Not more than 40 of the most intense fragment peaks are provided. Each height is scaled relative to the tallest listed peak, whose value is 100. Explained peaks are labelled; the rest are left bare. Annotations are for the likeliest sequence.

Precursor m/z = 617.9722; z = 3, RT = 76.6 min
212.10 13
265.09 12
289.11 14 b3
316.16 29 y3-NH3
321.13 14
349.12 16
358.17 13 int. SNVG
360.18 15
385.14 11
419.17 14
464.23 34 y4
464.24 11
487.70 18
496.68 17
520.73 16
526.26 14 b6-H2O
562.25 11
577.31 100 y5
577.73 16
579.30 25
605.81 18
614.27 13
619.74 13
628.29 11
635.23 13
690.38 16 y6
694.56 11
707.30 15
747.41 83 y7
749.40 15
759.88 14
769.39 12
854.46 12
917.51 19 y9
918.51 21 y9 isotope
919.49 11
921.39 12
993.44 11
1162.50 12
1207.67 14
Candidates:
#1 SSNVGVEDFGLGLLMASR, 0.90
Mods: none
Theoretical neutral mass: 1850.9196 Da
Explained intensity: 45%
Backbone bonds with an ion: 6 of 17
Precursor neutral mass: 1850.895 Da
Stretches of unproven order: S1-N3, V4-F9, G10-L11, M15-R18

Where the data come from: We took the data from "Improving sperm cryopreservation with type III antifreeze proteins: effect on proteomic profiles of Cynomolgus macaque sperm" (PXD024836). Sample details: organism: Macaca fascicularis; material: sperm. The protease used was trypsin. The peptides were measured on timsTOF Pro.